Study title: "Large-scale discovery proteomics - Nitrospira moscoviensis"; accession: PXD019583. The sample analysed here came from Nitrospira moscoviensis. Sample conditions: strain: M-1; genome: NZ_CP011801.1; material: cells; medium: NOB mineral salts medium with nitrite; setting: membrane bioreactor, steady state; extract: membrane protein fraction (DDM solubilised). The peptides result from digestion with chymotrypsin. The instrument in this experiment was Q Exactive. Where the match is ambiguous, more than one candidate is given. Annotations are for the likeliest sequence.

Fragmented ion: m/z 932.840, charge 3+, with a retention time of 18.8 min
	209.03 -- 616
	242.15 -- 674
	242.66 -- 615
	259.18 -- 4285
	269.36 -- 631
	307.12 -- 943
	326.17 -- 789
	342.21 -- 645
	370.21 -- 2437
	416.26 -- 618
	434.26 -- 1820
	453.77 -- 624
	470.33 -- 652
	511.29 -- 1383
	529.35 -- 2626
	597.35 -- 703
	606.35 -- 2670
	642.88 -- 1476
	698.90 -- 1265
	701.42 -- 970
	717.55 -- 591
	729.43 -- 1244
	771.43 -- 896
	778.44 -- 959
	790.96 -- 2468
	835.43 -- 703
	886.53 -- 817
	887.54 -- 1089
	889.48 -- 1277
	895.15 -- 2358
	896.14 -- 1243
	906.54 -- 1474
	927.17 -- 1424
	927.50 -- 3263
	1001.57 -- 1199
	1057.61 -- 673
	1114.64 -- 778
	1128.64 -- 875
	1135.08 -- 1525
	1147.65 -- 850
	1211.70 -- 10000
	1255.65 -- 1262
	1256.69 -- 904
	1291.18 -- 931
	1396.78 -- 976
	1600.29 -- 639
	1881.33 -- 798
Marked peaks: 416.26 y3 +QRL, 529.35 y4 +I, 729.43 y6 +AE, 1057.61 y9 +AKE, 1128.64 y10 +A, 642.88 y11^2+ +R, 771.43 y13^2+ +QE, 1255.65 b11, 1396.78 y12-NH3, 698.90 y12-NH3^2+, 927.17 p-NH3^3+, 927.50 p-NH3^3+ M+1
Plausible peptides:
1. KAEEAEKARLEQERAAKEAEIQRL - 0.90
Calculated mass: 2795.4890 Da
Cleavages seen: 7 of 23
Protein: OmpA-like domain-containing protein (NITMOv2_2507, A0A0K2GD97)
Residues: 330-353
Order not shown by the fragments: K1-E11, Q12-E13, A16-E18, A19-E20, Q22-L24